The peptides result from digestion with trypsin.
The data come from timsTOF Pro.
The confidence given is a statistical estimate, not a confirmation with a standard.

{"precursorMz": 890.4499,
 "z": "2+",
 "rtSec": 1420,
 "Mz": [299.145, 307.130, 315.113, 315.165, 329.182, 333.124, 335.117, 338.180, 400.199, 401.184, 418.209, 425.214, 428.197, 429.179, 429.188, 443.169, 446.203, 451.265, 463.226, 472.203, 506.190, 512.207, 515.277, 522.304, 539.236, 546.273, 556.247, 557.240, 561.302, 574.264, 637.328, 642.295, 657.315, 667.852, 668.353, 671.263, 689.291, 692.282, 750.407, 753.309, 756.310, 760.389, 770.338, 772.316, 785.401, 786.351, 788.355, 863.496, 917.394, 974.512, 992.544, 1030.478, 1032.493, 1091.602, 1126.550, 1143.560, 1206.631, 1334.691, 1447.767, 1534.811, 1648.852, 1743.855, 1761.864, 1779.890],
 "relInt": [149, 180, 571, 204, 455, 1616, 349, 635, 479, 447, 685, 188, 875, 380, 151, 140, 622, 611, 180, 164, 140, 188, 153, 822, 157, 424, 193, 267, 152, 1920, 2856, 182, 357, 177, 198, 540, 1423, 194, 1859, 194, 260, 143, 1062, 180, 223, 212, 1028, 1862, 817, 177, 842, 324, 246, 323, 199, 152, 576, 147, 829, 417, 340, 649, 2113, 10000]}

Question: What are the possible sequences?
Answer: {"MNSLQDVEIIDALYR": "99%"}

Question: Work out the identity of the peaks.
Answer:
m/z 338.18: y2 +YR
m/z 451.27: y3 +L
m/z 522.30: y4 +A
m/z 637.33: y5 +D
m/z 750.41: y6 +I
m/z 863.50: y7 +I
m/z 992.54: y8 +E
m/z 1091.60: y9 +V
m/z 1206.63: y10 +D
m/z 1334.69: y11 +Q
m/z 667.85: y11^2+
m/z 1447.77: y12 +L
m/z 1534.81: y13 +S
m/z 1648.85: y14 +N
m/z 333.12: b3 +MNS
m/z 446.20: b4 +L
m/z 574.26: b5 +Q
m/z 689.29: b6 +D
m/z 788.36: b7 +V
m/z 917.39: b8 +E
m/z 1030.48: b9 +I
m/z 1143.56: b10 +I
m/z 974.51: y8-H2O
m/z 315.11: b3-H2O
m/z 428.20: b4-H2O
m/z 429.18: b4-NH3
m/z 556.25: b5-H2O
m/z 557.24: b5-NH3
m/z 770.34: b7-H2O
m/z 1126.55: b10-NH3
m/z 418.21: a4
m/z 1779.89: precursor
m/z 315.17: internal NSL
m/z 329.18: internal SLQ
m/z 472.20: internal QDVE
m/z 668.35: y11^2+ iso1

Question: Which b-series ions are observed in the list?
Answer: b3, b4, b5, b6, b7, b8, b9 and b10.

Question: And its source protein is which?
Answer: Polyphosphate kinase (ppk, B2UQN5), residues 529 to 543.